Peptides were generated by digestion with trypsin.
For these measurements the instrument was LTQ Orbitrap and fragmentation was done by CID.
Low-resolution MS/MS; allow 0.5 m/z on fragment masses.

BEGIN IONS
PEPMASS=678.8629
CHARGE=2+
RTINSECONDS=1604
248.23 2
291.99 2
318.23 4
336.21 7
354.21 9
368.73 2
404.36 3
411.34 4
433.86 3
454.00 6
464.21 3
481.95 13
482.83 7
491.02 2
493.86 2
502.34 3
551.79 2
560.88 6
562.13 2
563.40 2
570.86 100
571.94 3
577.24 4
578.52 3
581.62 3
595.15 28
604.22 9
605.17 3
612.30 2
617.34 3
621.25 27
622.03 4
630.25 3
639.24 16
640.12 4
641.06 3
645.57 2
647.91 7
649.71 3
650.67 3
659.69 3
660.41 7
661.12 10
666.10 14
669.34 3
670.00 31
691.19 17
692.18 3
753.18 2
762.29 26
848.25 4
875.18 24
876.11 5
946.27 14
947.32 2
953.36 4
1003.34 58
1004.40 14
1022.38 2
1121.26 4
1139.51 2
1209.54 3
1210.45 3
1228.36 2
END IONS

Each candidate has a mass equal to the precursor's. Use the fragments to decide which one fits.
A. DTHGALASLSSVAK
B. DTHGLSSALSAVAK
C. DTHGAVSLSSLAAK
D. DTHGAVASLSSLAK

Which one? A, DTHGALASLSSVAK. Counting the matched b and y ions gives 21 for A, 10 for B, 12 for C and 12 for D.

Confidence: high, 99%
Ions assigned: b3 (354.21); a5 (454.00); b5 (481.95); y5 (491.02); y12++ (570.86); b6 (595.15); y6 (604.22); y6 isotope (605.17); y13++ (621.25); b7 (666.10); precursor-H2O++ (670.00); y7 (691.19); y7 isotope (692.18); b8 (753.18); y8 (762.29); b9-H2O (848.25); y9 (875.18); y9 isotope (876.11); y10 (946.27); y10 isotope (947.32); b10 (953.36); y11 (1003.34); y11 isotope (1004.40); b11-H2O (1022.38); b12-H2O (1121.26); b12 (1139.51)